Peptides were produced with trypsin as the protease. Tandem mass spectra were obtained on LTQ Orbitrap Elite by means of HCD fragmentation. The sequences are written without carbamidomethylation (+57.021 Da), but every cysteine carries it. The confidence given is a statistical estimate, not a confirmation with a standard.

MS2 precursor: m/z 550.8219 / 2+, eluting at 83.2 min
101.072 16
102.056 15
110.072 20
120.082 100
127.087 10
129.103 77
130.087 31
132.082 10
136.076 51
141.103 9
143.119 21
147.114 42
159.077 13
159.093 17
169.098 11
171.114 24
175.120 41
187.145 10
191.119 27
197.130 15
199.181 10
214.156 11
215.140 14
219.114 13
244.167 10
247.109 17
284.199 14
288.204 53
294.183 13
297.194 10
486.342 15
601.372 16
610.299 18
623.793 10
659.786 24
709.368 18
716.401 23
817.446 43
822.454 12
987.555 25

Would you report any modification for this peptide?
No modification to report.

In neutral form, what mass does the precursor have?
1099.629 Da, found by subtracting 1.00728 from the m/z and multiplying the difference by 2.

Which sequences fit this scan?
{"LGLTDDVIVR": 0.99}

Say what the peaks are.
y1 at 175.120, y4 at 486.342, y5 at 601.372, y6 at 716.401, y7 at 817.446, y9 at 987.555, b2 at 171.114, b3 at 284.199, a2 at 143.119